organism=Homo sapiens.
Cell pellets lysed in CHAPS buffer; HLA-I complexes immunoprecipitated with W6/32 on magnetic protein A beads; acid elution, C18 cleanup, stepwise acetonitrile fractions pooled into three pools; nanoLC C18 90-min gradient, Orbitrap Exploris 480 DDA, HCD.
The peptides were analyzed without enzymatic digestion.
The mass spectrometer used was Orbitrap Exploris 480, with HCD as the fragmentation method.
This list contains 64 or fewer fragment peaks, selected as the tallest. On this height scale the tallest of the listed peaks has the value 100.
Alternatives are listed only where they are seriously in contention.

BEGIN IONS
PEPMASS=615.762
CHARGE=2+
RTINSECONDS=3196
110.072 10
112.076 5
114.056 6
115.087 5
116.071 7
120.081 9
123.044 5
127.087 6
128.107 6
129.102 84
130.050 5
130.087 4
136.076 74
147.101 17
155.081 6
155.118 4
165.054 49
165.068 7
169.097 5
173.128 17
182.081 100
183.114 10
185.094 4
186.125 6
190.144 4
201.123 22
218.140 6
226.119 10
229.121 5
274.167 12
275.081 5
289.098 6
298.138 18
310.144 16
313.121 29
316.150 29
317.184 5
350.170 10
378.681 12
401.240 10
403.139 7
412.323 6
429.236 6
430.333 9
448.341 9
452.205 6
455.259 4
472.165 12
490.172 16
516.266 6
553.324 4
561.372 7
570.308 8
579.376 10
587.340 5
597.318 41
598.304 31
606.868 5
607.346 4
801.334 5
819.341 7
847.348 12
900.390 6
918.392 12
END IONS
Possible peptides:
- VTDISGGC(+57.02)GAMY, almost certain
Modified residues: carbamidomethylation on C8
Calculated monoisotopic mass: 1229.5057 Da
Bond coverage: 6 of 11
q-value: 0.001
Protein: BolA-like protein 3 (BOLA3, Q53S33)
Protein's organism: Homo sapiens
Measured neutral mass: 1229.509 Da
Interpreted peaks:
182.08	y1+
313.12	y2+
201.12	b2+
316.15	b3+
429.24	b4+
516.27	b5+
918.39	b10+
183.11	b2-H2O+
298.14	b3-H2O+
900.39	b10-H2O+
173.13	a2+
401.24	a4+
275.08	internal GGC(+57.02)
289.10	internal C(+57.02)GA
136.08	imm(Y)